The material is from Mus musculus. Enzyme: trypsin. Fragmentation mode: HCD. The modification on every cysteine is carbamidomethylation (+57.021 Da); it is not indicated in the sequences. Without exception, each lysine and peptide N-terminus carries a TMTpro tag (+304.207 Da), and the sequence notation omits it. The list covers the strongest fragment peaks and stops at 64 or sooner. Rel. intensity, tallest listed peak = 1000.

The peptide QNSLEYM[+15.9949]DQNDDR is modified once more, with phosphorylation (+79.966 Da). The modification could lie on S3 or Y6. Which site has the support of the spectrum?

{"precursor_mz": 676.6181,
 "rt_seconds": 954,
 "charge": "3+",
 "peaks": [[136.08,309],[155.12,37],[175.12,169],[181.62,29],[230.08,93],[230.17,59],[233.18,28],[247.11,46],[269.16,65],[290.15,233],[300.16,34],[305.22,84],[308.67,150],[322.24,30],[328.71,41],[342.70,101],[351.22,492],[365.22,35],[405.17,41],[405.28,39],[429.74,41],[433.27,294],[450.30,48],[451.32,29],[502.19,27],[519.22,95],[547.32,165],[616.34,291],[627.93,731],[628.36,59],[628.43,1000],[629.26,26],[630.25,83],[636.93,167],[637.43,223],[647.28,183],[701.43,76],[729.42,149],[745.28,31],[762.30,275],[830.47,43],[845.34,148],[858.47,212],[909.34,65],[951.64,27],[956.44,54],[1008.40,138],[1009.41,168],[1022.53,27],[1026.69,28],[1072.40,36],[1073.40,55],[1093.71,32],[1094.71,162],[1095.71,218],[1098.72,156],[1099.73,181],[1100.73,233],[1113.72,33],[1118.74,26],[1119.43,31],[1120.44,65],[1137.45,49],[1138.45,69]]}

QNS[+79.9663]LEYM[+15.9949]DQNDDR, modified at S3. It is S3, and not Y6, that fits b5 at 956.44 and y8 at 1072.40.

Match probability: 99%
What each peak is: 136.08 (immonium Y) | 175.12 (y1) | 290.15 (y2) | 305.22 (tag ion) | 405.17 (y3) | 405.28 (a1) | 433.27 (b1) | 502.19 (y4-NH3) | 519.22 (y4) | 547.32 (b2) | 616.34 (b3-H3PO4) | 629.26 (y5-H2O) | 630.25 (y5-NH3) | 647.28 (y5) | 729.42 (b4-H3PO4) | 745.28 (y6-NH3) | 762.30 (y6) | 845.34 (y7-CH4SO) | 858.47 (b5-H3PO4) | 909.34 (y7) | 956.44 (b5) | 1008.40 (y8-CH4SO) | 1009.41 (y8-CH4SO isotope) | 1072.40 (y8) | 1137.45 (y9-CH4SO) | 1138.45 (y9-CH4SO isotope)